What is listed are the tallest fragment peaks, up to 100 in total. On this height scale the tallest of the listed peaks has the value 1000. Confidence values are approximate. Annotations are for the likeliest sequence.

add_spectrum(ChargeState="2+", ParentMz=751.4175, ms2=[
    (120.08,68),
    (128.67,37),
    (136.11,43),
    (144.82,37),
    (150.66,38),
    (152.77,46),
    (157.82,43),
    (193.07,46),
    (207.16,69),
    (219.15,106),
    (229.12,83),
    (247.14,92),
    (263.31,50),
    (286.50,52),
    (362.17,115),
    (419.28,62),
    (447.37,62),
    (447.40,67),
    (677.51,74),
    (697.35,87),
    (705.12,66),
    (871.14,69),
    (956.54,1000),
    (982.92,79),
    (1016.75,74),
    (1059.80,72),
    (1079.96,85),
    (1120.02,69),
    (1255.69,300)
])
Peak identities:
- 956.54: y9
- 1255.69: y12 +DLA
- 247.14: b2 +FV
- 362.17: b3 +D
- 219.15: a2
- 229.12: internal DL
- 120.08: imm(F)
Peptide call: FVDLAPNSVDALLK [60%]; alternatively something else [40%]
Precursor neutral mass: 1500.820 Da

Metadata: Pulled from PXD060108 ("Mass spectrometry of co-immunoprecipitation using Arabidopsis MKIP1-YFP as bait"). Derived from Arabidopsis thaliana. Co-immunoprecipitation with anti-YFP beads coupled to shotgun proteomics was used to identify proteins bound to the plastid protein MKIP1 in Arabidopsis lines expressing MKIP1-YFP, with untransformed wild-type (Col-0) plants as controls. Three independent experiments with multiple replicate plants were analysed separately. Sample details: strain: Col-0; extract: anti-YFP co-immunoprecipitate. Enzymatic digestion was performed using trypsin. Which instrument? Q Exactive. These are deconvoluted peaks, so an ion of higher charge, the precursor included, can appear at its 1+ m/z.